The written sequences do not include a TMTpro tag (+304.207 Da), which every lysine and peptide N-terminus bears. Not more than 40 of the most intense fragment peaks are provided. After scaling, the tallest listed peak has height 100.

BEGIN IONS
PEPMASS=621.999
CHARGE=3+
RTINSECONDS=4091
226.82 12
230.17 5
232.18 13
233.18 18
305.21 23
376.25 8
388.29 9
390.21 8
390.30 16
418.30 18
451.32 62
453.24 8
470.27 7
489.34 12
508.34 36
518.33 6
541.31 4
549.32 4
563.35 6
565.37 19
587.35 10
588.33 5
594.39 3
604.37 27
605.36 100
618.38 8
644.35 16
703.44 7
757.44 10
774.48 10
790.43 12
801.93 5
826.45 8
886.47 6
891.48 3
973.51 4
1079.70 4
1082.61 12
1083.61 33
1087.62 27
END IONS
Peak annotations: {"y6": 644.35, "y7 +I": 757.44, "y8 +E": 886.47, "y9 +S": 973.51, "b1 +A": 376.25, "b2 +L": 489.34, "b3 +E": 618.38, "b5 +GD": 790.43, "b6 +T": 891.48, "tag ion": 305.21}
Proposed sequence: ALEGDTSEIGRPAIM
Estimated probability: 0.90
Modified residues: only the fixed ones
Elemental formula: C73[13C]7H135N19[15N]2O27S
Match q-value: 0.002
Protein match: Elongation factor Tu (tuf, Q6MJ00)
Position in protein: 178-192
Precursor neutral mass: 1862.975 Da
Termini: one end was not made by the enzyme
Order taken from the database: G4-D5, G10-M15

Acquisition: The sample was digested using trypsin. Run on Orbitrap Fusion Lumos.